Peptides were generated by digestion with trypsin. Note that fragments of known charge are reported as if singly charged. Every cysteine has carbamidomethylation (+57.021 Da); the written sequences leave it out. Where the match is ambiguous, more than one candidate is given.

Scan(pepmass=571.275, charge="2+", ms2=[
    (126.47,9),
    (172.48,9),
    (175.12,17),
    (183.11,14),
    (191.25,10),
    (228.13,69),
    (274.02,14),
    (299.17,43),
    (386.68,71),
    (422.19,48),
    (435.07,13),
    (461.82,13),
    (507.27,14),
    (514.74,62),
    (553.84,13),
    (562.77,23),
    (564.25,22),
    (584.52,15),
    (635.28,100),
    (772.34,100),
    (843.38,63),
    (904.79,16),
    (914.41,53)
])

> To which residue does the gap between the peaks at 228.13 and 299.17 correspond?
The residue matching the gap of 71.04 is alanine (A), residue mass 71.04.

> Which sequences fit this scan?
LNAAHAEMER
Certainty: confident, 99%

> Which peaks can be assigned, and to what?
175.12 → y_1+
564.25 → y_4+
635.28 → y_5+
772.34 → y_6+
386.68 → y_6++
843.38 → y_7+
422.19 → y_7++
914.41 → y_8+
514.74 → y_9++
228.13 → b_2+
299.17 → b_3+
507.27 → b_5+

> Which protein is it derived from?
Rho-associated protein kinase let-502 (LOC113493196, A0A7E5VF05, Trichoplusia ni), residues 627 to 636.

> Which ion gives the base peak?
m/z 635.28 is due to y_5+, that is, the last 5 residues (AEMER), charge 1+.

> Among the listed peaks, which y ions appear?
y1, y4, y5, y6, y7, y8 and y9.

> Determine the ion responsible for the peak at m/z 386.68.
m/z: 386.68 | Ion: y_6++ | Description: the last 6 residues (HAEMER), charge 2+